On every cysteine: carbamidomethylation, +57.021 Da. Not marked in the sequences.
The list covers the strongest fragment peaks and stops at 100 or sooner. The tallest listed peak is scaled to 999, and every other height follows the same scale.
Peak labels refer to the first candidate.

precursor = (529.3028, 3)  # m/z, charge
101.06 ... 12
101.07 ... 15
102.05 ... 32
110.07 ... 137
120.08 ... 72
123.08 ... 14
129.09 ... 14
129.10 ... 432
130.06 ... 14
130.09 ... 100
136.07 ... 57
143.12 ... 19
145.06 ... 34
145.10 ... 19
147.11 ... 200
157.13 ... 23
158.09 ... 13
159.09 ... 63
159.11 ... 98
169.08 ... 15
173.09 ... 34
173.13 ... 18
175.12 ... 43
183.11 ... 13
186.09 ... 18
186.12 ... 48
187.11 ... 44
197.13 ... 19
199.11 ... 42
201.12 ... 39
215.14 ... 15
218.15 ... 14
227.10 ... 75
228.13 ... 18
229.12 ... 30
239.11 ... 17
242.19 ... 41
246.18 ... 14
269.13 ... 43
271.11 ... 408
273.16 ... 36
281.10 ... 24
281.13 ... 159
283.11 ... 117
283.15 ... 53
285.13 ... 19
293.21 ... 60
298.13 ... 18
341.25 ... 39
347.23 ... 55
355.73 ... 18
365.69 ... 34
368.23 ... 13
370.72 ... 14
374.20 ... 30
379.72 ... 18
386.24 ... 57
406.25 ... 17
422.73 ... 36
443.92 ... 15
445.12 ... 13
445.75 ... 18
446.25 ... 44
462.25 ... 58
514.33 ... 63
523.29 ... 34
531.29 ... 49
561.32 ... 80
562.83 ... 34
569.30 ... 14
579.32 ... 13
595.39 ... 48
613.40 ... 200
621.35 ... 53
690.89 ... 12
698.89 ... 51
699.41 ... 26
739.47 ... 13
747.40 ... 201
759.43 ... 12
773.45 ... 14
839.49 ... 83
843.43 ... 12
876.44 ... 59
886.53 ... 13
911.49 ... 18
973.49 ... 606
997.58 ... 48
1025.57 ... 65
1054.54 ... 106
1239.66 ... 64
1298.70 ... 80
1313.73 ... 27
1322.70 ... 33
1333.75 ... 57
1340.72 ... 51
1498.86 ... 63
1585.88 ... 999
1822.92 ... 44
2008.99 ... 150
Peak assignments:
E immonium	102.05
y1-H2O	129.10
y1-NH3	130.09
b2	145.06
y1	147.11
W immonium	159.09
y2	246.18
b3	273.16
int(LKV)	341.25
y3	347.23
b7²⁺	355.73
y6-NH3²⁺	365.69
b4-H2O	368.23
y6²⁺	374.20
b4	386.24
y4	462.25
b5	514.33
prec-H2O³⁺	523.29
y5	561.32
b10²⁺	562.83
b6-H2O	595.39
b6	613.40
y6	747.40
b8	839.49
y7	876.44
y8	973.49
a9	997.58
b9	1025.57
y9-H2O	1054.54
b11	1239.66
y11	1313.73
b12-H2O	1322.70
b12	1340.72
y13	1498.86
prec	1585.88
Assignment: SGKLKVPEWVDTVK, probability 99%
Calculated mass: 1584.8875 Da; Precursor error: -0.6 ppm; Share of listed intensity explained: 60%; Observed mass: 1584.887 Da; Order not shown by the fragments: none

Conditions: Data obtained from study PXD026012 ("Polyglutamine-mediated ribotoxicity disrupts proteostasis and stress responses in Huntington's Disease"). The study covers Homo sapiens and Mus musculus. Recorded for this sample: method: HCD, Orbitrap MS/MS peak list (MaxQuant). Enzymatic digestion was performed using trypsin. Where isotope peaks gave a fragment's charge, it was converted to its singly charged m/z.